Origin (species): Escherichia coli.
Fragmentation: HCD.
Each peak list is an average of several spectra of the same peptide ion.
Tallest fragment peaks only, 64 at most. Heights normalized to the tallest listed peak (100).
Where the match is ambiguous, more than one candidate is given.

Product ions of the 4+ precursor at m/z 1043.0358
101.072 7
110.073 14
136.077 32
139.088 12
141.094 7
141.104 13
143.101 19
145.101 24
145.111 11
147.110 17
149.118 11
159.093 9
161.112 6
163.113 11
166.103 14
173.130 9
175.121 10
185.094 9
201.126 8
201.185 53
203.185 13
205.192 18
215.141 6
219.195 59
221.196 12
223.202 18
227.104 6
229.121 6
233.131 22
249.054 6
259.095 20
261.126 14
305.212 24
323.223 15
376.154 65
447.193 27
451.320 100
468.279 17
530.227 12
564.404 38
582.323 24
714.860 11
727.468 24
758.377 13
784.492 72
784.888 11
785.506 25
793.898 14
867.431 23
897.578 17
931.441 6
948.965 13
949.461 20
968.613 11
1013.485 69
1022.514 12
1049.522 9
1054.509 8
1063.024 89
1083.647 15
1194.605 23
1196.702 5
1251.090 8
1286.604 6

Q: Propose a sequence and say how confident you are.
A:
1) [iTRAQ8plex]-YNPEVDTAPHSAFYEVPYDATTSLLDALGYIK[iTRAQ8plex]: 99%

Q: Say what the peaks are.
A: 451.320 = y1 | 564.404 = y2 | 727.468 = y3 | 784.492 = y4 | 897.578 = y5 | 968.613 = y6 | 1083.647 = y7 | 468.279 = b1 | 582.323 = b2 | 1022.514 = b6 | 1194.605 = b8 | 714.860 = b10++ | 758.377 = b11++ | 793.898 = b12++ | 867.431 = b13++ | 948.965 = b14++ | 1013.485 = b15++ | 1063.024 = b16++ | 784.888 = b12-H2O++ | 1054.509 = b16-NH3++ | 173.130 = SL-CO internal | 201.126 = SL internal | 227.104 = PE internal | 229.121 = EV internal | 233.131 = PY-CO internal | 261.126 = PY internal | 376.154 = PYD internal | 447.193 = PYDA internal | 110.073 = immonium H | 136.077 = immonium Y | 305.212 = intact tag | 785.506 = y4 isotope | 949.461 = b14++ isotope

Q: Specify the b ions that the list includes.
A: b1, b2, b6, b8, b10, b11, b12, b13, b14, b15 and b16.